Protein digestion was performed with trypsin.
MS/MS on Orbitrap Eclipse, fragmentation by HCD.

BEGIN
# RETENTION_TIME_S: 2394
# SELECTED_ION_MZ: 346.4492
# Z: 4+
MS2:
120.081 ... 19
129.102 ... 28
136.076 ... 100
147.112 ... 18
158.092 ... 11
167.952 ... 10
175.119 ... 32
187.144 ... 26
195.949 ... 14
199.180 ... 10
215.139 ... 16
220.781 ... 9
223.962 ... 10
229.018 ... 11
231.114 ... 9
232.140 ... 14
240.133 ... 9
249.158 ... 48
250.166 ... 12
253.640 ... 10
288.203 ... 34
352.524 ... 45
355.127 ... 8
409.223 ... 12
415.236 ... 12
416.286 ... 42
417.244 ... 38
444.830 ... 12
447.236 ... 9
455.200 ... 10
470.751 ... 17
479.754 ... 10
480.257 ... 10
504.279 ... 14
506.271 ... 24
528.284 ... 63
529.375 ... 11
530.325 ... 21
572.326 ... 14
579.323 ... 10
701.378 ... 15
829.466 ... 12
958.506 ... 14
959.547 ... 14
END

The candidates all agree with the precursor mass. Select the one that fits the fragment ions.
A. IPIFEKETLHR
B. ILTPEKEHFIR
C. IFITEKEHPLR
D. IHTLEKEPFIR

Answer: B, ILTPEKEHFIR.

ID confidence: firm
Fragment ions: 120.081 = immonium F, 158.092 = y1-NH3, 175.119 = y1, 199.180 = a2, 288.203 = y2, 352.524 = y8+++, 415.236 = y6++, 470.751 = y7-H2O++, 479.754 = y7++, 480.257 = y7++ M+1, 528.284 = y8++, 572.326 = y4, 701.378 = y5, 829.466 = y6, 958.506 = y7